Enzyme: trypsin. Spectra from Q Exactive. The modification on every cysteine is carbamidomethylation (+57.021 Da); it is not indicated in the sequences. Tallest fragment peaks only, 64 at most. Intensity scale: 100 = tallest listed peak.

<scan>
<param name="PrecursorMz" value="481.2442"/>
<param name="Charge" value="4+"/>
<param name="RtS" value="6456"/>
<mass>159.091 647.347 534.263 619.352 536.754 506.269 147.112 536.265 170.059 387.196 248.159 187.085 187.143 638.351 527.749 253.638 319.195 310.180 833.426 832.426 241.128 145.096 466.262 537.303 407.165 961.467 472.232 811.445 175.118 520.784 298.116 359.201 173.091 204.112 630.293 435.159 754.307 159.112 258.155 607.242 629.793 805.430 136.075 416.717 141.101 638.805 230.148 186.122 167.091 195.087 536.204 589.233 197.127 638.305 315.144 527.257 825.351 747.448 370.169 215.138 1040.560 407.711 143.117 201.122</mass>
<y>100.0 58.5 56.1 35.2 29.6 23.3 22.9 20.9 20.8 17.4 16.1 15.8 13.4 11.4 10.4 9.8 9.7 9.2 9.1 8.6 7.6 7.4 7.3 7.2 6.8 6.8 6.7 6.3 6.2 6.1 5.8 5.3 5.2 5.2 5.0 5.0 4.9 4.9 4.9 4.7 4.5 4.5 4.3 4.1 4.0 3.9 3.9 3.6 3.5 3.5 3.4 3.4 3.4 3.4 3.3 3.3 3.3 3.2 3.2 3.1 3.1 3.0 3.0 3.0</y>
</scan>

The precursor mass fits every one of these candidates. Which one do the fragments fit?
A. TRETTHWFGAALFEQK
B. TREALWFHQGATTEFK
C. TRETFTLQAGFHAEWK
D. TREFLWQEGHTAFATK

Best fit: D

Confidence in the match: confident, 99%
Fragment matches: 145.096 is internal TA-CO | 147.112 is y1 | 159.091 is imm. W | 167.091 is internal GH-CO | 173.091 is internal TA | 195.087 is internal GH | 230.148 is y2-H2O | 241.128 is b2-NH3 | 248.159 is y2 | 258.155 is b2 | 315.144 is internal WQ | 319.195 is y3 | 359.201 is a3 | 370.169 is b3-NH3 | 387.196 is b3 | 407.711 is y8-H2O++ | 416.717 is y8++ | 466.262 is y4 | 472.232 is y9-H2O++ | 506.269 is a4 | 534.263 is b4 | 536.265 is y10-H2O++ | 537.303 is y5 | 619.352 is a5 | 629.793 is y11-NH3++ | 630.293 is y11-NH3++ 13C | 638.305 is y11++ | 638.351 is y6 | 638.805 is y11++ 13C | 647.347 is b5 | 805.430 is a6 | 832.426 is y8 | 833.426 is b6 | 961.467 is y9